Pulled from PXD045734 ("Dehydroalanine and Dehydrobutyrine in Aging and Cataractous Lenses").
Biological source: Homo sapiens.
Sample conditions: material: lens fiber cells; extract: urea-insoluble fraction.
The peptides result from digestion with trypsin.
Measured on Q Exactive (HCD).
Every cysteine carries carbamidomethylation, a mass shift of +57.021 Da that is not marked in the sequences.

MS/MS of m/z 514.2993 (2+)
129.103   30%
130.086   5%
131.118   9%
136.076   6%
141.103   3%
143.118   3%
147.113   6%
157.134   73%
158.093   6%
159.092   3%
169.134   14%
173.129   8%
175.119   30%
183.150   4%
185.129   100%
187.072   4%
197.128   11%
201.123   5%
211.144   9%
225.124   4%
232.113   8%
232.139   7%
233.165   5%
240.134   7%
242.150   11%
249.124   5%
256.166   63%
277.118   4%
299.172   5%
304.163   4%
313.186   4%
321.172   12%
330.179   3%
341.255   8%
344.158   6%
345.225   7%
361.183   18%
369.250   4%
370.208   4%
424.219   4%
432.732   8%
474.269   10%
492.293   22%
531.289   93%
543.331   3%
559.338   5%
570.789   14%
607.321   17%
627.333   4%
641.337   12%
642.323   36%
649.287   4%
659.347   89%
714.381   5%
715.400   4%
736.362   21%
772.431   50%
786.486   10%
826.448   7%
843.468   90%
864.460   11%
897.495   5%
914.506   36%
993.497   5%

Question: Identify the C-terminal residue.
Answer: Arginine, i.e. R.

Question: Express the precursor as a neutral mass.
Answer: 1026.584 Da, from (m/z − 1.00728) × 2.

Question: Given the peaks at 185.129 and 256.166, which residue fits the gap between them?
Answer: The distance between the peaks is 71.037, which fits the residue mass of alanine (A), 71.037.

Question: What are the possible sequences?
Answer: LAALQGLGER (confidence 99%)

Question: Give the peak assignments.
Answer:
| m/z | ion |
|---|---|
| 157.134 | a2 |
| 158.093 | y1-NH3 |
| 175.119 | y1 |
| 185.129 | b2 |
| 187.072 | internal GE |
| 242.150 | internal LQ |
| 256.166 | b3 |
| 299.172 | internal LQG |
| 304.163 | y2 |
| 313.186 | internal ALQ |
| 321.172 | y6-H2O(2+) |
| 330.179 | y6(2+) |
| 341.255 | a4 |
| 344.158 | y3-NH3 |
| 361.183 | y3 |
| 369.250 | b4 |
| 370.208 | internal ALQG |
| 474.269 | y4 |
| 531.289 | y5 |
| 641.337 | y6-H2O |
| 642.323 | y6-NH3 |
| 659.347 | y6 |
| 772.431 | y7 |
| 826.448 | y8-NH3 |
| 843.468 | y8 |
| 914.506 | y9 |